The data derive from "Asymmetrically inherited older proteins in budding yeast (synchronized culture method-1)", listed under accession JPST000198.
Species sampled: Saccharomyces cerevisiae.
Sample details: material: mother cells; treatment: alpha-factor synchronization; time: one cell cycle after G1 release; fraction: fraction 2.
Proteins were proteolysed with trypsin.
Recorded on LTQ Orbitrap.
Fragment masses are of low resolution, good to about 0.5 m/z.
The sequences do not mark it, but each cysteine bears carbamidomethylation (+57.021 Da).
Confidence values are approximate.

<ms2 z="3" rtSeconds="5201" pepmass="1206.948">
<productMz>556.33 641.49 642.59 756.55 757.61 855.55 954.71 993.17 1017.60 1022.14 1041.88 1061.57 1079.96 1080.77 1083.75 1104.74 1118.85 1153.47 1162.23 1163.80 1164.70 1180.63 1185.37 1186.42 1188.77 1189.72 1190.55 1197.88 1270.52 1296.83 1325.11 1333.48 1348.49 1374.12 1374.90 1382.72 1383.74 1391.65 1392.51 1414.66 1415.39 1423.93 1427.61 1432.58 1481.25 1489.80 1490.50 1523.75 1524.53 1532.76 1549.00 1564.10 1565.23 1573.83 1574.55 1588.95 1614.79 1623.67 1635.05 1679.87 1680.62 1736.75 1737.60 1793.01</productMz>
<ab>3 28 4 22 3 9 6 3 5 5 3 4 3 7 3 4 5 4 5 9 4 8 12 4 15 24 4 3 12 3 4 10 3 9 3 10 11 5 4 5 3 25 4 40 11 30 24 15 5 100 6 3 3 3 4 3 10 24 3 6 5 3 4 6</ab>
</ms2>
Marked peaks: [(556.33, "b5"), (641.49, "y6"), (642.59, "y6 isotope"), (756.55, "y7"), (757.61, "y7 isotope"), (855.55, "y8"), (954.71, "y9"), (993.17, "y19++"), (1061.57, "b20++"), (1080.77, "b10"), (1083.75, "y10"), (1118.85, "b21++"), (1162.23, "b22++"), (1180.63, "y11-NH3"), (1270.52, "y24++"), (1296.83, "y12"), (1333.48, "b25++"), (1348.49, "y25++"), (1374.12, "b26-H2O++ or b26-NH3++"), (1382.72, "b26++ or y26-H2O++"), (1383.74, "y13"), (1432.58, "b27++"), (1489.80, "b28++"), (1523.75, "y29-NH3++ or y29-H2O++"), (1532.76, "y29++"), (1573.83, "b30++"), (1588.95, "y30++"), (1614.79, "b31-H2O++ or b31-NH3++"), (1623.67, "b31++"), (1635.05, "b15"), (1679.87, "b32++"), (1793.01, "b17")]
Interpretation: VDDLIPLASRPQEEASATNNNSVNEVVDPAVLNK - 0.99
Modifications: none
Bond coverage: 17 of 33
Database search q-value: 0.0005
Order not shown by the fragments: V1-L4, P6-S9, P11-A15, S16-A17, T18-N20, V23-N24, P29-A30, N33-K34